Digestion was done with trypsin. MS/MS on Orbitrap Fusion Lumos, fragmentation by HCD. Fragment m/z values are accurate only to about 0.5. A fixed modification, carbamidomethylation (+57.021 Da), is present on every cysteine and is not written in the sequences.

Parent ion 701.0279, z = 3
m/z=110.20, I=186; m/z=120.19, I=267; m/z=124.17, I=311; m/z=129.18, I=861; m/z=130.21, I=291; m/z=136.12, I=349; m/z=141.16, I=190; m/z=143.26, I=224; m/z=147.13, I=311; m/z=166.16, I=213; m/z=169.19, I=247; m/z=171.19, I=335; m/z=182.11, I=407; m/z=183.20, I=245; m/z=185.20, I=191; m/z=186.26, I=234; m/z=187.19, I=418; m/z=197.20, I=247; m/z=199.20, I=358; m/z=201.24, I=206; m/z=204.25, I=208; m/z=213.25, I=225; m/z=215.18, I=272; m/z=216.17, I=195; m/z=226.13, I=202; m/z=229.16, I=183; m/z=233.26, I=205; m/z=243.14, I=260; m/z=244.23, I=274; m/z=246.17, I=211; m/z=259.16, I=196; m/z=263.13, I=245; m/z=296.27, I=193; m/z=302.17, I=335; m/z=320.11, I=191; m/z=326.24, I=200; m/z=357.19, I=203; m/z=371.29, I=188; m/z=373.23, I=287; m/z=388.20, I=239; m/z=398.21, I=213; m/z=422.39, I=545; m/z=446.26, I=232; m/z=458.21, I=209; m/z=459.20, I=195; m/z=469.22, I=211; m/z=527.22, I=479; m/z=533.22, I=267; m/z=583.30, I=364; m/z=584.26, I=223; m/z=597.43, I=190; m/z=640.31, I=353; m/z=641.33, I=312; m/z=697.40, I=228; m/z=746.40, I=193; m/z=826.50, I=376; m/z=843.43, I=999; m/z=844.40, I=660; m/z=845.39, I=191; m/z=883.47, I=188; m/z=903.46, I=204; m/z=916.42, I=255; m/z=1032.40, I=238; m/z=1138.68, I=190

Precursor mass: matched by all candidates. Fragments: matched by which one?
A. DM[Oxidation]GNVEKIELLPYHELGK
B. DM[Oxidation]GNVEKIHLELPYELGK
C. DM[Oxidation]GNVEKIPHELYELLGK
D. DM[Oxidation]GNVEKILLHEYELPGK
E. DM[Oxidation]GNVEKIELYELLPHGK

Candidate A, DM[Oxidation]GNVEKIELLPYHELGK. Matched ions (b and y): 13 for A, 9 for B, 7 for C, 7 for D and 8 for E.

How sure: firm
Interpreted peaks: {"110.20": "imm H", "129.18": "y1-H2O", "136.12": "imm Y", "147.13": "y1", "204.25": "y2", "263.13": "b2", "302.17": "b3-H2O", "320.11": "b3", "422.39": "y7++", "446.26": "y4", "533.22": "b5", "583.30": "y5", "746.40": "y6", "843.43": "y7", "844.40": "y7 M+1", "903.46": "b8", "1032.40": "b9"}